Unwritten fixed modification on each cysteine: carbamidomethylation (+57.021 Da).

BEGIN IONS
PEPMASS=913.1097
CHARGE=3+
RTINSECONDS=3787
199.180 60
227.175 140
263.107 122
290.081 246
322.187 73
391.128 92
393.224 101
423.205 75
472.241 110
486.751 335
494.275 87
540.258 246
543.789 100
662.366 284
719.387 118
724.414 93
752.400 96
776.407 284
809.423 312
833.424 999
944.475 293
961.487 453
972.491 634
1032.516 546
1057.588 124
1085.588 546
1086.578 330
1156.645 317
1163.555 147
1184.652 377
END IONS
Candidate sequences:
1. RPNGDIVGYLVTCEMAQGGGPATAFR: 99%
Modified residues: only the fixed ones
Formula: C117H185N35O37S2
Theoretical neutral mass: 2736.3112 Da
Explained intensity: 89%
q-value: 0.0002
Protein match: Integrin beta-4 (ITGB4, P16144)
Protein positions: 1666-1691
Observed mass: 2736.307 Da
Fragment annotation: y2 = 322.187; y3 = 393.224; y4 = 494.275; y6 = 662.366; y7 = 719.387; y8 = 776.407; y9 = 833.424; y10 = 961.487; y11 = 1032.516; y12 = 1163.555; b5 = 540.258; b7 = 752.400; b8 = 809.423; b9 = 972.491; b9^2+ = 486.751; b10 = 1085.588; b11 = 1184.652; y10-NH3 = 944.475; y10-H2O^2+ = 472.241; a7 = 724.414; a10 = 1057.588; a11 = 1156.645; int. CE = 290.081; int. TCE = 391.128

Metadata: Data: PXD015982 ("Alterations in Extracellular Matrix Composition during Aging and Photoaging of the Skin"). Species sampled: Homo sapiens. Digested with trypsin. Acquisition instrument: LTQ Orbitrap Velos.